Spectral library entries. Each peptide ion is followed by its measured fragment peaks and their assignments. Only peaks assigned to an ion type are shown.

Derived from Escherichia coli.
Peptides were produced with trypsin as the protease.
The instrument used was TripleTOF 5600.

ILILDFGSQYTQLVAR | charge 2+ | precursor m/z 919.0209
1269.661,999 <y11>
199.184,702 <a2>
1065.579,638 <y9>
1497.792,484 <y13>
1384.695,466 <y12>
342.202,401 <internal-ILD>
586.366,355 <y5>
340.261,333 <b3>
1122.576,333 <y10>
850.477,200 <y7>
961.520,134 <y8-NH3>
978.553,133 <y8>
1105.587,133 <y10-NH3>
1479.785,133 <y13-H2O>
P(correct): 99%

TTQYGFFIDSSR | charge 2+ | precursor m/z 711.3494
928.447,999 <y8>
724.378,867 <y6>
331.164,799 <b3>
871.443,533 <y7>
349.181,466 <y3>
577.304,466 <y5>
1091.507,466 <y9>
101.071,418 <imm. Q>
1219.592,402 <y10>
464.213,351 <y4>
601.291,333 <y10-H2O++>
120.078,200 <imm. F>
P(correct): 99%